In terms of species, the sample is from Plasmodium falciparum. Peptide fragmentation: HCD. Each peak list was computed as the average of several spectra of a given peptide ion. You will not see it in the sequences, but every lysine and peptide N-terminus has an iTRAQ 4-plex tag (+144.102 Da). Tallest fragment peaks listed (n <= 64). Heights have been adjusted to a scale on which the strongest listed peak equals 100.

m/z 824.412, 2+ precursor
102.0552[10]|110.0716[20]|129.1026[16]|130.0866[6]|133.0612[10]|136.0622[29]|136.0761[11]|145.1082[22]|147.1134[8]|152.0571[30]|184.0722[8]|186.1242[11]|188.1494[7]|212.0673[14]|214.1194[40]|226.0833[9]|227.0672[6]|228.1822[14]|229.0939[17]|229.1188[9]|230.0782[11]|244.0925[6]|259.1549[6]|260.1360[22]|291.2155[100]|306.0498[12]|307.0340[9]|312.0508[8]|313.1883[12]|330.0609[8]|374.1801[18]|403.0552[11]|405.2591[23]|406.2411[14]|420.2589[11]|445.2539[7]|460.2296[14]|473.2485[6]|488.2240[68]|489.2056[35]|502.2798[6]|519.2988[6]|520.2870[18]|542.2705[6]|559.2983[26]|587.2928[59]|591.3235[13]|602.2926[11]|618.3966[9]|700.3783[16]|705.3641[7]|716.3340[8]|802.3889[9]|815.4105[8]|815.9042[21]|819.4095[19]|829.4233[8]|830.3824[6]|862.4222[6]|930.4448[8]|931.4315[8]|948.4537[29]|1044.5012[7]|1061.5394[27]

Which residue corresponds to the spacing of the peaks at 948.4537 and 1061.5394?
Observed 113.0857, residue mass 113.0841, matched to leucine or isoleucine (L/I).

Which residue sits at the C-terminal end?
That is lysine (K).

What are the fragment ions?
  291.2155 y1
  406.2411 y2
  520.2870 y3
  591.3235 y4
  705.3641 y5
  819.4095 y6
  948.4537 y7
  1061.5394 y8
  260.1360 b1
  374.1801 b2
  488.2240 b3
  587.2928 b4
  700.3783 b5
  829.4233 b6
  502.2798 y3-H2O
  802.3889 y6-NH3
  930.4448 y7-H2O
  931.4315 y7-NH3
  460.2296 a3
  559.2983 a4
  815.4105 parent-H2O++
  815.9042 parent-NH3++
  186.1242 NV-CO internal
  214.1194 NV internal
  226.0833 EN-H2O internal
  229.0939 NN internal
  230.0782 ND internal
  244.0925 EN internal
  102.0552 Imm-E
  145.1082 tag ion

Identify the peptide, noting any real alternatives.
{"DNNVIENNANDK": "high, 99%"}

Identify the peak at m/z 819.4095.
m/z 819.4095 is due to y6, that is, the last 6 residues (NNANDK), charge 1+.